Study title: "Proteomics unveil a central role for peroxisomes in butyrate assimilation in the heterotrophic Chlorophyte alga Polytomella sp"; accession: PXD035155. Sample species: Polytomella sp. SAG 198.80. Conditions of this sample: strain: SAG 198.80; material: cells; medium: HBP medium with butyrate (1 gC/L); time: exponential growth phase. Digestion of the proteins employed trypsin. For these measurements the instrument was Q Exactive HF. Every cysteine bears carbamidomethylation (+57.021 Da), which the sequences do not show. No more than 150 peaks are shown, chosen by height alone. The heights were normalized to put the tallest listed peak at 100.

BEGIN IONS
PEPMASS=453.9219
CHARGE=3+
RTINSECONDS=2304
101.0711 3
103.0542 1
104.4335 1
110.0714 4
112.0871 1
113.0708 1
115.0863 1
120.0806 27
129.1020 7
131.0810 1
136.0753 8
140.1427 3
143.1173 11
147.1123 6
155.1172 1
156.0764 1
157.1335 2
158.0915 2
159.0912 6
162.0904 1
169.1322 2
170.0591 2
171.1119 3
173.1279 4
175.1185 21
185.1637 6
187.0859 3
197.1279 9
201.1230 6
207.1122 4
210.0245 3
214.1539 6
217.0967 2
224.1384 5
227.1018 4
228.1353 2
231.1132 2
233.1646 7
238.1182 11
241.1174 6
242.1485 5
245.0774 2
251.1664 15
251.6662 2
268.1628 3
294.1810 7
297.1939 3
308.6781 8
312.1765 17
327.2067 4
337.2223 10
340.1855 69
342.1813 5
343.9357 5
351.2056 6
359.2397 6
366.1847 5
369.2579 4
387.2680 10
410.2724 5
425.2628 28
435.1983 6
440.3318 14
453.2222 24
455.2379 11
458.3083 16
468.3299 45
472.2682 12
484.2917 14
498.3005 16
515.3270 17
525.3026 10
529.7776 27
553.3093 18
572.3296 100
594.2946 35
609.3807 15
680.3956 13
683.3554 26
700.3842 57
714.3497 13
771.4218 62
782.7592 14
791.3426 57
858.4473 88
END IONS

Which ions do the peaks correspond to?
175.1185 y1
312.1765 y2
425.2628 y3
572.3296 y4
700.3842 y5
771.4218 y6
858.4473 y7
242.1485 b2
158.0915 y1-NH3
683.3554 y5-NH3
342.1813 y5-NH3^2+
224.1384 b2-H2O
337.2223 b3-H2O
484.2917 b4-H2O
101.0711 a1
214.1539 a2
110.0714 imm H
112.0871 imm R-NH3
120.0806 imm F

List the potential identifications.
QLLFSAQFLHR (99%)

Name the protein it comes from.
Protein-serine/threonine kinase (PPAR00522_LOCUS13645, A0A7S0V6I7, Polytomella parva), residues 66 to 76.